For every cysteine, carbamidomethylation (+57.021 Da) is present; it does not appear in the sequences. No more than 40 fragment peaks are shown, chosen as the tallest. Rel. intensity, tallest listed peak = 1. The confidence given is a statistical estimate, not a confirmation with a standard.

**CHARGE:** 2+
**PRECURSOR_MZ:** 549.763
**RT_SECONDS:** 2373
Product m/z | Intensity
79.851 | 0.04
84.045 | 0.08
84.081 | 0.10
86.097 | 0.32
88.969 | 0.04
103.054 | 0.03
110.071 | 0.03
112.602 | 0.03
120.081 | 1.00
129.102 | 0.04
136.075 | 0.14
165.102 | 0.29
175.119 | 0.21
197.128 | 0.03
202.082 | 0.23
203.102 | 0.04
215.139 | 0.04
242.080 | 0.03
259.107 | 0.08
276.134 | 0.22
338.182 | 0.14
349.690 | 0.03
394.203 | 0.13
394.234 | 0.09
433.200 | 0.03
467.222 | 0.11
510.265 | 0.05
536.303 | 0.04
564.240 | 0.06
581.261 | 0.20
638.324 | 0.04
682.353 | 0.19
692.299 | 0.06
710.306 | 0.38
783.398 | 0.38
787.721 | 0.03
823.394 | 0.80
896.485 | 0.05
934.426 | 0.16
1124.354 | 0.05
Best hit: FQIENEYR, almost certain, 99%
Modifications: none
Elemental formula: C49H71N13O16
Monoisotopic mass: 1097.5142 Da
Bonds covered: 6 of 7
Peak labels: 84.05 [E-H2O immonium], 86.10 [L/I immonium], 120.08 [F immonium], 136.08 [Y immonium], 175.12 [y1], 259.11 [b2-NH3], 276.13 [b2], 338.18 [y2], 467.22 [y3], 564.24 [y4-NH3], 581.26 [y4], 692.30 [y5-H2O], 710.31 [y5], 823.39 [y6], 934.43 [y7-NH3]
Probably mixed in: SNLTTAFSTR, charge 2, m/z 549.28; its peaks: 202.08 [b2], 510.27 [y4], 682.35 [y6], 783.40 [y7], 896.49 [y8]

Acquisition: Sampled organism(s): Schistosoma mansoni. The sample: material: esophageal fragment of adult worm; time: adult, 45 days after mouse infection. Peptides were produced with trypsin as the protease. Instrument for these spectra: Q Exactive HF.